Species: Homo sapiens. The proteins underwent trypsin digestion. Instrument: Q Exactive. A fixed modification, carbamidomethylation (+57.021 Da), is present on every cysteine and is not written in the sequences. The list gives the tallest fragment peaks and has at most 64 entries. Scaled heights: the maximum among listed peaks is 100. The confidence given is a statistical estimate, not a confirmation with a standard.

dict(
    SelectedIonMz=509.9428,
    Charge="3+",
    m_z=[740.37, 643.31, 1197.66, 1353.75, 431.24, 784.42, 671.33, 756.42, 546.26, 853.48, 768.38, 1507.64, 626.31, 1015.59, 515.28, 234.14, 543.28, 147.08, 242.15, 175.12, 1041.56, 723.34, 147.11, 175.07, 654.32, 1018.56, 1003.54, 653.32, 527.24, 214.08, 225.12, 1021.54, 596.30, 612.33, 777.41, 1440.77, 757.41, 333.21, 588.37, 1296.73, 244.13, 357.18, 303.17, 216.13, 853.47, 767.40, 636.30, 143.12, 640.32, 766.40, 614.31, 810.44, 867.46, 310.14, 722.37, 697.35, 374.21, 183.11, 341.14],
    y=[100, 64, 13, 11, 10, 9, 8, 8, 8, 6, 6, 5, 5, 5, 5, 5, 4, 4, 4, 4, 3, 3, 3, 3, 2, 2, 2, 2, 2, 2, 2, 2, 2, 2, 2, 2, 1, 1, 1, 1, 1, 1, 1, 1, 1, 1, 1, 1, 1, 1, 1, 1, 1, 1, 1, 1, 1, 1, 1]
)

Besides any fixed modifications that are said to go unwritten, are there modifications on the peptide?
Yes, the peptide is modified: formylation on K5.

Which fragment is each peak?
1197.66 = y11, 1353.75 = y13, 853.48 = y8, 234.14 = y2, 147.08 = a2, 1041.56 = y10, 147.11 = y1, 175.07 = b2, 214.08 = b3-H2O, 1440.77 = y14, 333.21 = y3, 588.37 = y6, 1296.73 = y12, 244.13 = b5 2+, 216.13 = y2-H2O

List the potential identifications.
SSGVK(fo)STHQAAIVSK - 90%